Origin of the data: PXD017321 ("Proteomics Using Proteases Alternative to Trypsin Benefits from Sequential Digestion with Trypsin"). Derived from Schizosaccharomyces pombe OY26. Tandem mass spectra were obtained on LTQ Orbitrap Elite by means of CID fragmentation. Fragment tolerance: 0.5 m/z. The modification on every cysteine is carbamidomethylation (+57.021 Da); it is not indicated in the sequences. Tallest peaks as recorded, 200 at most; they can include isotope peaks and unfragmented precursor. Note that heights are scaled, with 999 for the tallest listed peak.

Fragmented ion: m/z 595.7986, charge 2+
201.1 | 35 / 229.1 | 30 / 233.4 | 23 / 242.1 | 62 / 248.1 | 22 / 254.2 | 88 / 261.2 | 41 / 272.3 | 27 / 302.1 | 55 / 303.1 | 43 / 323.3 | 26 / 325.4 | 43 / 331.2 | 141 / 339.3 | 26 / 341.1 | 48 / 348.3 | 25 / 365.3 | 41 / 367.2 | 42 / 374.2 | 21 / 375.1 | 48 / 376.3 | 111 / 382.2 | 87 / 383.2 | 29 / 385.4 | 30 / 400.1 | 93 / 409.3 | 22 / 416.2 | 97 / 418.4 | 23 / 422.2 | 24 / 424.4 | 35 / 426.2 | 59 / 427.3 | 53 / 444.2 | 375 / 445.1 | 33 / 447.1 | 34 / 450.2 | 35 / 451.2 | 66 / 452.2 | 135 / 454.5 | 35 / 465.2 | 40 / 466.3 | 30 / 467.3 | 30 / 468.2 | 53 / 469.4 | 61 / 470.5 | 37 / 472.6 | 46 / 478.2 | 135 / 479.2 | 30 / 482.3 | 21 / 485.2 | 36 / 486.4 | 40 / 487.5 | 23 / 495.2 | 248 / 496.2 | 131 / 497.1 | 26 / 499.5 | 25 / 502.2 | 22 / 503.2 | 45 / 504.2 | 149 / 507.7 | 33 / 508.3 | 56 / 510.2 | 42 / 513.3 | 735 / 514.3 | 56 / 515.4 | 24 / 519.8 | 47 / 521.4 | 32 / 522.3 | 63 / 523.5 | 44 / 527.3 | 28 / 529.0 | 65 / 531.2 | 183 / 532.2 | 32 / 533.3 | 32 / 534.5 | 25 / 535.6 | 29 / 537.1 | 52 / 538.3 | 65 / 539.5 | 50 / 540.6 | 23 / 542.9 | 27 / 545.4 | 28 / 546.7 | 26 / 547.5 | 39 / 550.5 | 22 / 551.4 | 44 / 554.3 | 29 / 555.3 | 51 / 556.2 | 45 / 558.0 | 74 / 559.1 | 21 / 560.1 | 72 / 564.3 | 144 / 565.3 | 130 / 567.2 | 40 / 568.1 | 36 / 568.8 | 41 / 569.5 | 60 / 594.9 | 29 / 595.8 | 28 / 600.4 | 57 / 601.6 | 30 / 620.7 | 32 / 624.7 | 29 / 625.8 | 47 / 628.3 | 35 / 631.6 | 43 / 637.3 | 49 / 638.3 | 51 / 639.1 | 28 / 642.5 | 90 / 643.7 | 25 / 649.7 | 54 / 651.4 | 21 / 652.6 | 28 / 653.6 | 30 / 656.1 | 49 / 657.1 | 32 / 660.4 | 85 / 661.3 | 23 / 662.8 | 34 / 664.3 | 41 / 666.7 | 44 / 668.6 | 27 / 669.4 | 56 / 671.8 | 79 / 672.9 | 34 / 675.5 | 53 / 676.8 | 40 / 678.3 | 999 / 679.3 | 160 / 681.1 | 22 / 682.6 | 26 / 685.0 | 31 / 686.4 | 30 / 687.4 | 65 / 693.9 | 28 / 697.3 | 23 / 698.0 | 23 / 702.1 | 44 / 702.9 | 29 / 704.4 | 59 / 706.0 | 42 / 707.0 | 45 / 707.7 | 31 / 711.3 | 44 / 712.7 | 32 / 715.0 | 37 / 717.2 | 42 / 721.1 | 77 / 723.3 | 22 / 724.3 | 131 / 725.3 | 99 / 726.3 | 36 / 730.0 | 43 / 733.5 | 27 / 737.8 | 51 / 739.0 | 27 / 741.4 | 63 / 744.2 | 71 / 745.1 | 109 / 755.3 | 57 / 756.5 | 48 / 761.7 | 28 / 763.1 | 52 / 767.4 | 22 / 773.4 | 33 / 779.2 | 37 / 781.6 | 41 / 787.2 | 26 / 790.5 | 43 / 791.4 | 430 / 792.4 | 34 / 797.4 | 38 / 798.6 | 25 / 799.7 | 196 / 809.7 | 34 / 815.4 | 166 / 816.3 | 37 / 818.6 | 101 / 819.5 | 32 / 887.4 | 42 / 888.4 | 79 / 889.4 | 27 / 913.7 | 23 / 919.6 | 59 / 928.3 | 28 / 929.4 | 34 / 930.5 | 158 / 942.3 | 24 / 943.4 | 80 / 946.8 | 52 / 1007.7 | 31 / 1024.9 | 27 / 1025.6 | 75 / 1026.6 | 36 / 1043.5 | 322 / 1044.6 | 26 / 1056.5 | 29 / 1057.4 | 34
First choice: GTLQLSSQDLE
Estimated confidence: 0.99
Modifications: none
Chemical formula: C49H83N13O21
Calculated mass: 1189.5826 Da
Cleavages seen: 7 of 10
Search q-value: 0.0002
Protein: Uncharacterized protein C553.06 (SPCC553.06, O74943)
Residues: 26-36
Organism: Schizosaccharomyces pombe
Neutral mass: 1189.583 Da
Annotated peaks: 261.2 is y2 +LE, 376.3 is y3 +D, 504.2 is y4 +Q, 678.3 is y6 +SS, 791.4 is y7 +L, 400.1 is b4, 513.3 is b5 +L, 600.4 is b6 +S, 687.4 is b7 +S, 815.4 is b8 +Q, 930.5 is b9 +D, 1043.5 is b10 +L, 254.2 is b3-18, 382.2 is b4-18, 495.2 is b5-18, 669.4 is b7-18, 797.4 is b8-18, 514.3 is b5 13C, 679.3 is y6 13C, 792.4 is y7 13C, 798.6 is b8-18 13C, 816.3 is b8 13C, 1044.6 is b10 13C